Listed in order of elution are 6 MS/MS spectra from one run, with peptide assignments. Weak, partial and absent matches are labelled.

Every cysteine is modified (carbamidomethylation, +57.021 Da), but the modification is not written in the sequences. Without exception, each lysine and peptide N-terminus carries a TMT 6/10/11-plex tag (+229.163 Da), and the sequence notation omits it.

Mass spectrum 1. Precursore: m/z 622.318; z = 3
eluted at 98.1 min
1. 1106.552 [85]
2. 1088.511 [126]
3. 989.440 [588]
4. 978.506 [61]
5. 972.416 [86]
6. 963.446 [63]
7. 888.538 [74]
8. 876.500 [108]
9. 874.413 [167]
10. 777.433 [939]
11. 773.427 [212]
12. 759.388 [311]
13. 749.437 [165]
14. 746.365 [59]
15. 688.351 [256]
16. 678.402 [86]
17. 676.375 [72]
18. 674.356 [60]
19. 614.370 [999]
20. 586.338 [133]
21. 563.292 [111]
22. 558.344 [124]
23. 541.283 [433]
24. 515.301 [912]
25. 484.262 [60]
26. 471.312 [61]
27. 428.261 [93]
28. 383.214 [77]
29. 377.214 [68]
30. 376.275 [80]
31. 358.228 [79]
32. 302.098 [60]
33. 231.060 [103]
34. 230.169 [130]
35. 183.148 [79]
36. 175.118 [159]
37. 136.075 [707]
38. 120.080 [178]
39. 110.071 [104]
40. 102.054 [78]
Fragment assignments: y1 175.118 | y3 383.214 | y4 484.262 | y5 541.283 | y6 688.351 | y7 759.388 | y8 874.413 | y9 989.440 | y10 1088.511 | b3 515.301 | b4 614.370 | b5 777.433 | b6 876.500 | b8 1106.552 | y9-NH3 972.416 | a5 749.437 | N(+0.98)D internal 231.060 | N(+0.98)DA internal 302.098 | H immonium 110.071 | F immonium 120.080 | Y immonium 136.075 | whole tag 230.169
ID: LGDVYVN(+0.98)DAFGTAHR - possible
Measured neutral mass: 1863.932 Da

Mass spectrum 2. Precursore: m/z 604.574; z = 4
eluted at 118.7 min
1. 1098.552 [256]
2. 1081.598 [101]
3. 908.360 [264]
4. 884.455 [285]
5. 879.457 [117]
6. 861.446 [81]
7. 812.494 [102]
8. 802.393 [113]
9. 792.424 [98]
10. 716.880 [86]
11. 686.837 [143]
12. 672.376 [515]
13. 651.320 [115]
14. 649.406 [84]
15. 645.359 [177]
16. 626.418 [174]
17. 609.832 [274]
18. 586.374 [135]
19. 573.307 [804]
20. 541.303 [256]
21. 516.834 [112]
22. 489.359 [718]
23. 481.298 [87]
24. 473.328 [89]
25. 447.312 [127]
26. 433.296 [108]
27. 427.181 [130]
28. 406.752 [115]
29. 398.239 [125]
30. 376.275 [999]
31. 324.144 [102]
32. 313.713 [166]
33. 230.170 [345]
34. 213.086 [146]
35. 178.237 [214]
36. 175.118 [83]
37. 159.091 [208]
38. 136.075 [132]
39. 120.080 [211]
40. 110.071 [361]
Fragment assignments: y1 376.275 | y2 489.359 | y3 626.418 | y3++ 313.713 | y4 812.494 | y4++ 406.752 | y7 1081.598 | y7++ 541.303 | y8++ 609.832 | y10++ 716.880 | b3 573.307 | b4 672.376 | b6 884.455 | b8 1098.552 | b13++ 802.393 | y4-NH3++ 398.239 | PD internal 213.086 | WH internal 324.144 | DVPD internal 427.181 | H immonium 110.071 | W immonium 159.091 | whole tag 230.170
ID: DIDVPDVDVHGPDWHLK - confident
PTMs: only the fixed ones
Formula: C104[13C]8H169N25[15N]2O32
Calculated monoisotopic mass: 2414.2636 Da
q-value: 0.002
Protein: AHNAK nucleoprotein (AHNAK, A0ABI8ARF9)
Organism: Felis catus
Measured neutral mass: 2414.267 Da
Residues the ladder does not order: D1-D3, P5-D6, G11-D13

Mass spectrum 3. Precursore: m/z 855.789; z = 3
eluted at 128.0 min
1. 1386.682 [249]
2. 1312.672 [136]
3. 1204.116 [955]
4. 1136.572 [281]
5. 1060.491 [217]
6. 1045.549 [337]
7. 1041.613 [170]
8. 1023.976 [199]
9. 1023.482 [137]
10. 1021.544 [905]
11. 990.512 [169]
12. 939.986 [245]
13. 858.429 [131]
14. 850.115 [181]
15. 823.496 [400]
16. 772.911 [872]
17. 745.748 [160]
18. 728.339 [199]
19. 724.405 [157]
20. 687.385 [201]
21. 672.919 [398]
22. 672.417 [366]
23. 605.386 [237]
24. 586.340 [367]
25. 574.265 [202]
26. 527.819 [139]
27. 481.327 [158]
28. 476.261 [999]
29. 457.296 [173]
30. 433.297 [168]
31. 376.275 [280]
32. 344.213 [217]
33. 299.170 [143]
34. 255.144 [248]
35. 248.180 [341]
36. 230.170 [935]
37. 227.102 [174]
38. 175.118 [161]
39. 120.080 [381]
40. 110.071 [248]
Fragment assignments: y1 175.118 | y4 476.261 | y9 1021.544 | y10 1136.572 | y14++ 939.986 | y15++ 990.512 | b1 344.213 | b2 457.296 | b3 586.340 | b4 687.385 | b9++ 772.911 | b14++ 1045.549 | y2-NH3 255.144 | y5-NH3 574.265 | precursor-NH3+++ 850.115 | PQCKN(+0.98) internal 858.429 | F immonium 120.080 | whole tag 230.170
ID: NLETPQCKN(+0.98)GFLLDGFPR - probable
PTMs: deamidation on N9
Formula: C109[13C]8H183N27[15N]2O33S
Calculated monoisotopic mass: 2564.3463 Da
Protein: Adenylate kinase 2, mitochondrial (AK2, A0ABI8AP21)
Location: 88-105
Organism: Felis catus
Measured neutral mass: 2564.345 Da
Residues the ladder does not order: P5-K8, G10-D14, G15-P17

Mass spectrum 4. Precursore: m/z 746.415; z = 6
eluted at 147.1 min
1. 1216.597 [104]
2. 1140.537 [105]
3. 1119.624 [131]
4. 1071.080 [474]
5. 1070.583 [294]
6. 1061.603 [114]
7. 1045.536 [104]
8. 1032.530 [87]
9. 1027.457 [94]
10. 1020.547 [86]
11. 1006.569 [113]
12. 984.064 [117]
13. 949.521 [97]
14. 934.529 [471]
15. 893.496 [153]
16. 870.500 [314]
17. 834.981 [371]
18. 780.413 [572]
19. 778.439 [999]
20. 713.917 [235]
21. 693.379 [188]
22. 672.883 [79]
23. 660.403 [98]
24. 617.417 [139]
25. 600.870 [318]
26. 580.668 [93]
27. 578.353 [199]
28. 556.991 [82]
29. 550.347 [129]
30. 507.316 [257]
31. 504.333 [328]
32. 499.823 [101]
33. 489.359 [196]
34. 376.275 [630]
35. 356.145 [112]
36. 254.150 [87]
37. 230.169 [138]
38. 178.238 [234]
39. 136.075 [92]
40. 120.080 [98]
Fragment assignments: y1 376.275 | y2 507.316 | y3 578.353 | y4 693.379 | y5 780.413 | y6 893.496 | b5++ 499.823 | b6++ 550.347 | b7++ 600.870 | b9++ 713.917 | b10++ 778.439 | b11++ 834.981 | b12++ 870.500 | b13++ 934.529 | b14++ 984.064 | PEE internal 356.145 | whole tag 230.169
ID: QSKPVTTPEEIAQVATISAN(+0.98)GDKEIGNIISDAMK - likely; or QSKPVTTPEEIAQVATISANGDKEIGN(+0.98)IISDAMK - unlikely
The peaks do not settle the modification site.
Protein: 60 kDa heat shock protein, mitochondrial (A0ABI7YC12)
Location: 158-191
Organism: Felis catus
Measured neutral mass: 4472.446 Da

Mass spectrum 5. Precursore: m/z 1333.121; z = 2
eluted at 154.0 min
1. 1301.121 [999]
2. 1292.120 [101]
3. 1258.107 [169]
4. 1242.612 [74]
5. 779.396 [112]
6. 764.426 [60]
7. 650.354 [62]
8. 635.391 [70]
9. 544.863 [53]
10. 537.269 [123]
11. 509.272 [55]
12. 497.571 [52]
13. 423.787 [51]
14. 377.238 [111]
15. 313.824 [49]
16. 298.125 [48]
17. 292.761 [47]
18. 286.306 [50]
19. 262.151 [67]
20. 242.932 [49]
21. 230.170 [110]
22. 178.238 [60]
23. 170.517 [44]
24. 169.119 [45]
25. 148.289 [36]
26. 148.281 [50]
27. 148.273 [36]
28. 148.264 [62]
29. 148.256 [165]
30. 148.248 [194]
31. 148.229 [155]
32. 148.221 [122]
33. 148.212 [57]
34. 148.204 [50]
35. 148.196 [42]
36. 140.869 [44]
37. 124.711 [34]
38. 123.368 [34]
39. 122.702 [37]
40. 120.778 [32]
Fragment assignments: y2 262.151 | y5 635.391 | y6 764.426 | b1 377.238 | b2 537.269 | b3 650.354 | b4 779.396 | a2 509.272 | whole tag 230.170
ID: FCLEGM(+15.99)EESGSEGLEELIFSR picked at isotope +1 - probable
PTMs: oxidation on M6
Formula: C111[13C]4H179N26[15N]O41S2
Calculated monoisotopic mass: 2663.2298 Da
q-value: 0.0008
Protein: Cytosolic non-specific dipeptidase (CNDP2, A0ABI7X4T6)
Location: 160-180
Organism: Felis catus
Measured neutral mass: 2664.227 Da (M+1 peak)
Residues the ladder does not order: G5-E15, L17-F19, S20-R21

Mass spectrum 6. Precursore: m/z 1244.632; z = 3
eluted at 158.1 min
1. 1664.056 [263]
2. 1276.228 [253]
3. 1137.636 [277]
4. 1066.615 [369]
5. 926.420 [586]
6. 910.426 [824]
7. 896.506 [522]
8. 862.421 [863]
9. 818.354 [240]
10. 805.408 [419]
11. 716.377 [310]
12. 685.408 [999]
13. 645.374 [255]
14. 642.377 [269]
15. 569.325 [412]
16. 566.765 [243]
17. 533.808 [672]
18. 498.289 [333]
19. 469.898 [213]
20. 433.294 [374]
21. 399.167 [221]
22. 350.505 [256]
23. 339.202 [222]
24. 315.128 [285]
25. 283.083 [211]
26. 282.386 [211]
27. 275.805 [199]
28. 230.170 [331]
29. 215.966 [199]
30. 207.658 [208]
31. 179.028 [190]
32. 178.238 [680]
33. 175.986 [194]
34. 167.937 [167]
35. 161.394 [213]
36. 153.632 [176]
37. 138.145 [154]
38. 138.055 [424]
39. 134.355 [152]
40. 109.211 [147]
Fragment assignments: y8 910.426 | b4 685.408 | b6 896.506 | b8 1066.615 | b9 1137.636 | QGE internal 315.128 | PIQ internal 339.202 | whole tag 230.170
ID: VLQDPNVAAFM(+15.99)VEPIQGEAGVVVPDPGYMMGVR picked at isotope +1 - possible
Measured neutral mass: 3730.874 Da (M+1 peak)

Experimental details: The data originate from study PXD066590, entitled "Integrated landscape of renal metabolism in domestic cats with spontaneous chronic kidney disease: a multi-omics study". Sample origin: Felis catus. Sample details: material: kidney cortex. Enzymatic digestion was performed using trypsin. The mass spectrometer used for acquisition was Orbitrap Fusion Lumos.